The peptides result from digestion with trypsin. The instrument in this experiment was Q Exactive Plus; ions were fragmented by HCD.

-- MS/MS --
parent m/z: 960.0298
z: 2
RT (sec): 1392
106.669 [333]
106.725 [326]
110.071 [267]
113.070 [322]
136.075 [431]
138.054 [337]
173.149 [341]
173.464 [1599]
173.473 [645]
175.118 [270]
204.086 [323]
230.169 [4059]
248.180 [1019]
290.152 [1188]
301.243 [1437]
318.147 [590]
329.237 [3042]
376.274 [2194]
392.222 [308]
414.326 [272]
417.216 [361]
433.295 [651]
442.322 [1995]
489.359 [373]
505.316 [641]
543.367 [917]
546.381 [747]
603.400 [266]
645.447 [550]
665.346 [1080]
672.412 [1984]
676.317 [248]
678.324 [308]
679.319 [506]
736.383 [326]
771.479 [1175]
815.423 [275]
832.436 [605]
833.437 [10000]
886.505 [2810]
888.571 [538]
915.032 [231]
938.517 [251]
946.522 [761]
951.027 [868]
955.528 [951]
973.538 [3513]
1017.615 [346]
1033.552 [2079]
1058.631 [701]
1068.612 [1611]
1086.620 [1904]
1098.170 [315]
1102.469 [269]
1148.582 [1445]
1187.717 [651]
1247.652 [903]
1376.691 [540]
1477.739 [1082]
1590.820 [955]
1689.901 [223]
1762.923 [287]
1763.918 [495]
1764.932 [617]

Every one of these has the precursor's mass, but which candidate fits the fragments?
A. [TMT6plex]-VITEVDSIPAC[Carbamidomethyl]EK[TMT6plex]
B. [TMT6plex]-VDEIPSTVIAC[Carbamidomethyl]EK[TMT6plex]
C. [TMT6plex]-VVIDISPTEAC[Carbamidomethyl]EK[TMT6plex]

Final answer: A, [TMT6plex]-VITEVDSIPAC[Carbamidomethyl]EK[TMT6plex]. Matched b and y ions per candidate: 20 for A, 6 for B and 6 for C.

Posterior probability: 0.99
Assignments: {"y5": 833.437, "whole tag": 230.169, "b7": 973.538, "b1": 329.237, "b6": 886.505, "y1": 376.274, "y7": 1033.552, "b2": 442.322, "b4": 672.412, "b8": 1086.620, "b8-H2O": 1068.612, "y8": 1148.582, "a1": 301.243, "b5": 771.479, "y11": 1477.739, "y3": 665.346, "y12": 1590.820, "b7-H2O": 955.528, "b3": 543.367, "y9": 1247.652, "prec-H2O++": 951.027, "y6": 946.522, "a8": 1058.631, "y2": 505.316, "y10": 1376.691, "y4": 736.383, "y5-H2O": 815.423, "a2": 414.326}